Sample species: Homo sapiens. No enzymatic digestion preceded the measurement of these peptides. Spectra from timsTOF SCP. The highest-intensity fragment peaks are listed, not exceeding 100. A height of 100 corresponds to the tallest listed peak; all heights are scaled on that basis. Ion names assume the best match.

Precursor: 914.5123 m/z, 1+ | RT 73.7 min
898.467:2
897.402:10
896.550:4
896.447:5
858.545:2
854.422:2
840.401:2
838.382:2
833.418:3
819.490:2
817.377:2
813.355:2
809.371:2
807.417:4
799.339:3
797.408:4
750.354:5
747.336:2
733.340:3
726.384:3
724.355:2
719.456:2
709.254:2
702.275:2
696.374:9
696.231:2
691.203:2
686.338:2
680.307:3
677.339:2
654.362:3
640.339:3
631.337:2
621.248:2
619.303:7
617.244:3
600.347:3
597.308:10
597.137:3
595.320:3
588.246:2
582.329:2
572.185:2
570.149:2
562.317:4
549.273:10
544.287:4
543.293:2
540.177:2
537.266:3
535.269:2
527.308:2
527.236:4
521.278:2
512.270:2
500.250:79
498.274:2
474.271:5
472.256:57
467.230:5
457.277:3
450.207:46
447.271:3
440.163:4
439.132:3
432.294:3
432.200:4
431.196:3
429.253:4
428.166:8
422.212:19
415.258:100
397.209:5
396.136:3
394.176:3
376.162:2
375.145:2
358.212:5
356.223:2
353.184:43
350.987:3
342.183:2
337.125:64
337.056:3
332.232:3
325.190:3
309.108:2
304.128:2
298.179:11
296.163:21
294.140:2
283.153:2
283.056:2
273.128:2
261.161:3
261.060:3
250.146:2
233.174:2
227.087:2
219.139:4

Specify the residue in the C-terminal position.
Valine, symbol V.

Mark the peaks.
y2 +TV at 219.14, y4 +PV at 415.26, y5 +F at 562.32, b3 +[-17.0265]-QLA at 296.16, b4 +G at 353.18, b5 +F at 500.25, b6 +P at 597.31, b7 +V at 696.37, a4 at 325.19, a5 at 472.26, int. PVT at 298.18

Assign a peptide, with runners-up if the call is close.
[-17.0265]-QLAGFPVTV
Match confidence: 99%

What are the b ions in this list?
b3, b4, b5, b6 and b7.

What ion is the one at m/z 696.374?
The ion at m/z 696.374 is b7, corresponding to the first 7 residues (QLAGFPV), charge 1+.